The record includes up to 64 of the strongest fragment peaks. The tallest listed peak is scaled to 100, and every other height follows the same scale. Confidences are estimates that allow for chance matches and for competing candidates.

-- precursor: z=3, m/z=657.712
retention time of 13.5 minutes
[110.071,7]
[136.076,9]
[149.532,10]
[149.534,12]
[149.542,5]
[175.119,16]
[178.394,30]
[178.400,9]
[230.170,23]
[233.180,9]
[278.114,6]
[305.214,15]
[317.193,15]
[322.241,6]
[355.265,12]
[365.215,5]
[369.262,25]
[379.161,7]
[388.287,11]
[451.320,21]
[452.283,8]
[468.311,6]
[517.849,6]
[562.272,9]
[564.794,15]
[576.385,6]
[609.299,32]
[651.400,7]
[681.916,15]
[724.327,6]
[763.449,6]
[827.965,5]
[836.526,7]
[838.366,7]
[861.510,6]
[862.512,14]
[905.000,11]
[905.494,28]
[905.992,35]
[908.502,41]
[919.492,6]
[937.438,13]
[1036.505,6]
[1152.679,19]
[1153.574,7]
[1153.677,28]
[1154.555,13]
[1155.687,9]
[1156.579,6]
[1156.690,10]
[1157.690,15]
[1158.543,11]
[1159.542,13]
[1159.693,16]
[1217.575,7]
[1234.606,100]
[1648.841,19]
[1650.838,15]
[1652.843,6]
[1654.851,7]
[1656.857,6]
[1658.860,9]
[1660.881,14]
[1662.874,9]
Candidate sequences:
* [TMTpro]-K[TMTpro]PTVVNDYEAAR: confident
PTMs: a TMTpro tag on the N-terminus and a TMTpro tag on K1
Elemental formula: C75[13C]14H145N19[15N]4O26
Theoretical neutral mass: 1970.1082 Da
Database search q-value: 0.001
Protein: Multiprotein-bridging factor 1 (MBF1, O14467)
Protein positions: 106-117
Measured neutral mass: 1970.114 Da
Peptide ends: one end was not made by the enzyme
Marked peaks:
imm Y 136.08
y1 175.12
intact tag 305.21
y3 317.19
b1 2+ 369.26
b3 2+ 468.31
b4 2+ 517.85
y5 609.30
b7 2+ 681.92
y6 724.33
b8 2+ 763.45
b9 2+ 827.97
y7 838.37
y8 937.44
y9 1036.51
y11-NH3 1217.58
y11 1234.61

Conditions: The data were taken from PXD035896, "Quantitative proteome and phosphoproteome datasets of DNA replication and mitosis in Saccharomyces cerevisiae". The sample was obtained from Saccharomyces cerevisiae. Sample conditions: strain: W303; material: cells; genotype: wild type; medium: YEPD (yeast extract, peptone, glucose); method: TMT isobaric labelling. The protein sample was treated with trypsin for digestion. The experiment used HCD for fragmentation.